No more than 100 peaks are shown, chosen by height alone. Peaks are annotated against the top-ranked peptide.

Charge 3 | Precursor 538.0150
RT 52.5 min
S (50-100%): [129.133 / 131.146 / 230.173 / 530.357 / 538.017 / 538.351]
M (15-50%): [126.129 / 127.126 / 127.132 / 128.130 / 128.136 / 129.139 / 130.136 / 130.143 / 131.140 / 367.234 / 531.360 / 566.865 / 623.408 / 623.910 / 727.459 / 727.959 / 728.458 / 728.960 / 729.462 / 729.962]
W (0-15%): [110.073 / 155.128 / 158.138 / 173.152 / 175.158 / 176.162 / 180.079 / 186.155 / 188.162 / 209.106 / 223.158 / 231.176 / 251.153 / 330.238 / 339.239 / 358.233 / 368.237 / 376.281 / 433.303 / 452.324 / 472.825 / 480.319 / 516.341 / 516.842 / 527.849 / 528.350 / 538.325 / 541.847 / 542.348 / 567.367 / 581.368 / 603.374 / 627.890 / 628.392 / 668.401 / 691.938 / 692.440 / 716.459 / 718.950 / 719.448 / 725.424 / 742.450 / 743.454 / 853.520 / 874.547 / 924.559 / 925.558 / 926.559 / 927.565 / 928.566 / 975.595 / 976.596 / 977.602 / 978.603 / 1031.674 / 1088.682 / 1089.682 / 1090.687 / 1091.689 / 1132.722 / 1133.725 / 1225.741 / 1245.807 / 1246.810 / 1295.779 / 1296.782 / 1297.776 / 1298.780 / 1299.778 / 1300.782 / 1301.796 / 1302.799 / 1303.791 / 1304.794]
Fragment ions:
  376.28 y1
  433.30 y2
  530.36 y3
  472.83 y5^2+
  1031.67 y6
  516.34 y6^2+
  1132.72 y7
  566.87 y7^2+
  1245.81 y8
  623.41 y8^2+
  367.23 b1
  480.32 b2
  581.37 b3
  668.40 b4
  725.42 b5
  541.85 b6^2+
  339.24 a1
  452.32 a2
  538.02 parent^3+
  603.37 internal-TSGK[TMT6plex]
  110.07 imm. H
  230.17 whole tag
  126.13 tag reporter
  127.13 tag reporter
  127.13 tag reporter
  128.13 tag reporter
  128.14 tag reporter
  129.13 tag reporter
  129.14 tag reporter
  130.14 tag reporter
  130.14 tag reporter
  131.14 tag reporter
  131.15 tag reporter
  231.18 whole tag isotope
  368.24 b1 isotope
  516.84 y6^2+ isotope
  531.36 y3 isotope
  538.35 parent^3+ isotope
  542.35 b6^2+ isotope
  567.37 y7^2+ isotope
  623.91 y8^2+ isotope
  1133.73 y7 isotope
  1246.81 y8 isotope
Top candidate: [TMT6plex]-HLTSGK[TMT6plex]PGK[TMT6plex] (high)
Formula: C64[13C]12H129N16[15N]3O18 | Share of listed intensity explained: 69% | Neutral mass: 1611.023 Da | Order taken from the database: none

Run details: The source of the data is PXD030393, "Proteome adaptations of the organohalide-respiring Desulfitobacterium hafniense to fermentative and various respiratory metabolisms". Sample organism: Desulfitobacterium hafniense DCB-2. Experimental condition: strain: DCB-2; material: cells; extract: OFF-Gel peptide fraction; fraction: 12. For digestion, trypsin was used. The spectra come from Orbitrap Fusion Lumos, and fragmentation was by HCD.